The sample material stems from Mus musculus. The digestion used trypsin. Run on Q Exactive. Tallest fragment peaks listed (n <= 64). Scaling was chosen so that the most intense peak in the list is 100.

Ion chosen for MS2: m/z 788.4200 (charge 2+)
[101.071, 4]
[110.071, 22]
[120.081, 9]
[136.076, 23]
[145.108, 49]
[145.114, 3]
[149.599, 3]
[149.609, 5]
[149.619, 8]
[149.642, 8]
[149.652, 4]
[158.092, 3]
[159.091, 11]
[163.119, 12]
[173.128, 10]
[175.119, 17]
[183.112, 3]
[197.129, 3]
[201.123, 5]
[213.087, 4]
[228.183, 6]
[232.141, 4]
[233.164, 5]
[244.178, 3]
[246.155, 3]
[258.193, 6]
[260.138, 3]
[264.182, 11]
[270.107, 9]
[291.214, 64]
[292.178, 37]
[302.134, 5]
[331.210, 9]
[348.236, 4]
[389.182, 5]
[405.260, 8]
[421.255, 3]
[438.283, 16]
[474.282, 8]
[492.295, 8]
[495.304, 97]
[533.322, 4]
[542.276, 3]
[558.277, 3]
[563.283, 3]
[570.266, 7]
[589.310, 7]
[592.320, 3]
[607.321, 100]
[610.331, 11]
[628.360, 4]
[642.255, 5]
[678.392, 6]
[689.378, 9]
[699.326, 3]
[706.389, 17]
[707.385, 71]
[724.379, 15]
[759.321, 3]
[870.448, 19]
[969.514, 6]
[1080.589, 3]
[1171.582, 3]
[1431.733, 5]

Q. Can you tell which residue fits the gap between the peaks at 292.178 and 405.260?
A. Subtraction gives 113.082, which matches the residue mass of leucine or isoleucine (L/I) (113.084).

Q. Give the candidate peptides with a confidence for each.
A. [+144.1021]-FLSDVYPDGFK[+144.1021]
ID confidence: 0.99

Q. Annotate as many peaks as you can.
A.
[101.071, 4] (?)
[110.071, 22] (?)
[120.081, 9] (imm F)
[136.076, 23] (imm Y)
[145.108, 49] (intact tag)
[145.114, 3] (?)
[149.599, 3] (?)
[149.609, 5] (?)
[149.619, 8] (?)
[149.642, 8] (?)
[149.652, 4] (?)
[158.092, 3] (?)
[159.091, 11] (?)
[163.119, 12] (?)
[173.128, 10] (int(LS-CO))
[175.119, 17] (?)
[183.112, 3] (int(LS-H2O))
[197.129, 3] (?)
[201.123, 5] (int(LS))
[213.087, 4] (int(PD))
[228.183, 6] (?)
[232.141, 4] (?)
[233.164, 5] (?)
[244.178, 3] (?)
[246.155, 3] (?)
[258.193, 6] (?)
[260.138, 3] (?)
[264.182, 11] (a1)
[270.107, 9] (int(PDG))
[291.214, 64] (y1)
[292.178, 37] (b1)
[302.134, 5] (int(SDV))
[331.210, 9] (?)
[348.236, 4] (?)
[389.182, 5] (?)
[405.260, 8] (b2)
[421.255, 3] (y2-NH3)
[438.283, 16] (y2)
[474.282, 8] (b3-H2O)
[492.295, 8] (b3)
[495.304, 97] (y3)
[533.322, 4] (?)
[542.276, 3] (?)
[558.277, 3] (?)
[563.283, 3] (?)
[570.266, 7] (?)
[589.310, 7] (b4-H2O)
[592.320, 3] (y4-H2O)
[607.321, 100] (b4)
[610.331, 11] (y4)
[628.360, 4] (?)
[642.255, 5] (?)
[678.392, 6] (a5)
[689.378, 9] (y5-H2O)
[699.326, 3] (?)
[706.389, 17] (b5)
[707.385, 71] (y5)
[724.379, 15] (?)
[759.321, 3] (?)
[870.448, 19] (y6)
[969.514, 6] (y7)
[1080.589, 3] (?)
[1171.582, 3] (y9)
[1431.733, 5] (?)